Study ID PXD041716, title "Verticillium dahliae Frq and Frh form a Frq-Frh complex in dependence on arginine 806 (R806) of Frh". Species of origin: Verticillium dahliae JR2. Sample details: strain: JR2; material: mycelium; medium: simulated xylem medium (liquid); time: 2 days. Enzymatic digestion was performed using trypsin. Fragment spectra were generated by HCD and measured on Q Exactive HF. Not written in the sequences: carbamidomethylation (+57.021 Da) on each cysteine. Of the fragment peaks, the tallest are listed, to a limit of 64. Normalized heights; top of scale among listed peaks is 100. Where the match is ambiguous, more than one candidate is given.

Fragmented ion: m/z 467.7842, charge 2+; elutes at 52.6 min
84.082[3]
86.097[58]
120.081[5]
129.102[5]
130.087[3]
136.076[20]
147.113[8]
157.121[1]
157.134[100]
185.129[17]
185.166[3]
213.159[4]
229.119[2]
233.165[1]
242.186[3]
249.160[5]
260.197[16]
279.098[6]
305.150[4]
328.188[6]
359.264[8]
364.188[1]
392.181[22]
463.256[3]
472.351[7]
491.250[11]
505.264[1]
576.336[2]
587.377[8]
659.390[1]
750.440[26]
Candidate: AIYDIVLK, probability 0.99
Modifications: none
Formula: C45H75N9O12
Mass error: +0.4 ppm
Share of listed intensity explained: 93%
Bonds covered: 6 of 7
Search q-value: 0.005
Residues whose order the peaks leave open: A1-I2
Fragment ions:
imm(K-NH3): 84.082
imm(L/I): 86.097
y1-H2O: 129.102
y1-NH3: 130.087
imm(Y): 136.076
y1: 147.113
a2: 157.134
b2: 185.129
internal-IV-CO: 185.166
internal-IV: 213.159
internal-DI: 229.119
y2-H2O: 242.186
y2: 260.197
internal-YD: 279.098
internal-DIV: 328.188
y3: 359.264
internal-IYD: 392.181
y4: 472.351
internal-YDIV: 491.250
internal-IYDI: 505.264
y5: 587.377
y6: 750.440